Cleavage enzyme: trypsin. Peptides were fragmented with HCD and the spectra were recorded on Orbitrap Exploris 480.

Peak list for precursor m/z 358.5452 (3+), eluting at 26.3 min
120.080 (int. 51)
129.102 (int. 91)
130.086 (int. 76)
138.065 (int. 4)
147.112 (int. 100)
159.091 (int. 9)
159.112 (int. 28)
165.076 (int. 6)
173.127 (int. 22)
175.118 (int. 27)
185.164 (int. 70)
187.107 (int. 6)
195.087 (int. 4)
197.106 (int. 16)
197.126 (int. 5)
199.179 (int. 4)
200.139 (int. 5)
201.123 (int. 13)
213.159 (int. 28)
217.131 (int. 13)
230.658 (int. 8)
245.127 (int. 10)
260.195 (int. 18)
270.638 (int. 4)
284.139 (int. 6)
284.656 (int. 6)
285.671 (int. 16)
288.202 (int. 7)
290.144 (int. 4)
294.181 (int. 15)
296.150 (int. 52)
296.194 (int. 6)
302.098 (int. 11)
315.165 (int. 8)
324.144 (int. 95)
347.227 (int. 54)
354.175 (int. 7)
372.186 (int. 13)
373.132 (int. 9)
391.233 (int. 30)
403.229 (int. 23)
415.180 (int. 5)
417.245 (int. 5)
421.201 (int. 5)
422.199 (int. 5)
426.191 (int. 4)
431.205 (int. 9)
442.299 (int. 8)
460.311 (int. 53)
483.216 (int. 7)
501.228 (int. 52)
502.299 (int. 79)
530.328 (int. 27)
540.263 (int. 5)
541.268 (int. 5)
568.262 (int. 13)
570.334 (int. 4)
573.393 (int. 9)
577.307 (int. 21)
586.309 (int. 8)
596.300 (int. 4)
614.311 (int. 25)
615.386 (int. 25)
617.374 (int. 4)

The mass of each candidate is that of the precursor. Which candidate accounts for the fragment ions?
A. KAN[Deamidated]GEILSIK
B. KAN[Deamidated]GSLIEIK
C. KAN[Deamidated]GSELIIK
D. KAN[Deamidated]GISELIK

Chosen: A (KAN[Deamidated]GEILSIK). Ion matches (b and y): 11 for A, 5 for B, 5 for C and 5 for D.

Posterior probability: 98%
Explained peaks:
y(1)-H2O: 129.102
y(1)-NH3: 130.086
y(1): 147.112
b(2): 200.139
y(4)++: 230.658
y(2): 260.195
N[Deamidated]GE internal: 302.098
b(3): 315.165
y(3): 347.227
b(4)-H2O: 354.175
b(4): 372.186
AN[Deamidated]GE internal: 373.132
N[Deamidated]GEI internal: 415.180
y(4)-H2O: 442.299
y(4): 460.311
b(5)-H2O: 483.216
b(5): 501.228
y(5): 573.393
b(6)-H2O: 596.300
b(6): 614.311